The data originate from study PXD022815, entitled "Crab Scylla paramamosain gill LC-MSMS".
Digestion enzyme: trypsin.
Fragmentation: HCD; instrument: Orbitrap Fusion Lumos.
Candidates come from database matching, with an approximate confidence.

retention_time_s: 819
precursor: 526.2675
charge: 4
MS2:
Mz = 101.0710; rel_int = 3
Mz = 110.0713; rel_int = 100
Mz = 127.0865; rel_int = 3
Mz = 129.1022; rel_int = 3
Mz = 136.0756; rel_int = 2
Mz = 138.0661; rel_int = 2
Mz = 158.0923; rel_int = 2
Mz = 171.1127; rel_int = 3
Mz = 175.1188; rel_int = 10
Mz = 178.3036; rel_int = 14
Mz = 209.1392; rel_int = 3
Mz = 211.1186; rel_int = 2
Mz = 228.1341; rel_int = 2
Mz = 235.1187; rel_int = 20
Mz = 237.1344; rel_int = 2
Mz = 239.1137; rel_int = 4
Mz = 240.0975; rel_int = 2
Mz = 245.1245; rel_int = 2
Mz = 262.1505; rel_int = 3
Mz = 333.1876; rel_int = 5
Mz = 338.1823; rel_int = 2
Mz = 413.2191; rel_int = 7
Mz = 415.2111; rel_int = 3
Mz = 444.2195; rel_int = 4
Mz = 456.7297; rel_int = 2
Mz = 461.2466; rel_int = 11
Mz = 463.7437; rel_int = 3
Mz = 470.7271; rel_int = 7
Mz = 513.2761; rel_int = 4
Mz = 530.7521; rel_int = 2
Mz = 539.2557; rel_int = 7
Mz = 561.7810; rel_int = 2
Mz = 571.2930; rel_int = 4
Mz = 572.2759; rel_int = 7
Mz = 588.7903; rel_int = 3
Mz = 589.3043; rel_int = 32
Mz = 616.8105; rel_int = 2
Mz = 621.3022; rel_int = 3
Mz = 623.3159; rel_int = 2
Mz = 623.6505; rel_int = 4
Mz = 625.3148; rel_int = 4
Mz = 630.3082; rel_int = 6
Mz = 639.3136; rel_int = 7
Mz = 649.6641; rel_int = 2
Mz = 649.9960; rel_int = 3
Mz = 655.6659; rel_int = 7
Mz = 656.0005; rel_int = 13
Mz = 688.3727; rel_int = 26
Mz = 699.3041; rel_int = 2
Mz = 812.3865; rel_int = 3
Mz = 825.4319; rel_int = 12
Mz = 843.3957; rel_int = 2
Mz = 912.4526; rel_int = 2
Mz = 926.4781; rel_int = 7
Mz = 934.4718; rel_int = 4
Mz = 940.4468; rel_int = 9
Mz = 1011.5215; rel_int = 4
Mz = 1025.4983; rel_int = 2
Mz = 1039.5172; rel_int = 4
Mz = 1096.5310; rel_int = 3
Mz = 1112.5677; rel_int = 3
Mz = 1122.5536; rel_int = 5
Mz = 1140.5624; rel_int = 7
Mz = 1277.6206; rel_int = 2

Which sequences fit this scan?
{"HPTNDRDLQVTHVQQASR": 0.99}

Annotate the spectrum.
110.0713 [immonium H], 589.3043 [y(5)], 688.3727 [y(6)], 235.1187 [b(2)], 656.0005 [y(17)^3+ isotope], 825.4319 [y(7)], 461.2466 [y(4)], 175.1188 [y(1)], 655.6659 [y(17)^3+], 413.2191 [y(7)^2+], 926.4781 [y(8)], 639.3136 [b(11)^2+], 539.2557 [b(9)^2+], 572.2759 [y(5)-NH3], 630.3082 [b(11)-H2O^2+], 333.1876 [y(3)], 571.2930 [y(5)-H2O], 934.4718 [y(16)^2+], 444.2195 [y(4)-NH3], 513.2761 [y(9)^2+], 623.6505 [y(16)^3+ isotope], 239.1137 [internal-TH], 101.0710 [immonium Q], 588.7903 [b(10)^2+], 463.7437 [y(8)^2+], 262.1505 [y(2)], 209.1392 [internal-HV-CO], 211.1186 [internal-TH-CO], 623.3159 [y(16)^3+], 237.1344 [internal-HV], 699.3041 [internal-PTNDRD], 158.0923 [y(1)-NH3], 228.1341 [internal-QV], 245.1245 [y(2)-NH3], 1277.6206 [b(11)], 338.1823 [internal-VTH]

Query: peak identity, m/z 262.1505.
What appears at m/z 262.1505 is y(2), namely the last 2 residues (SR), charge 1+.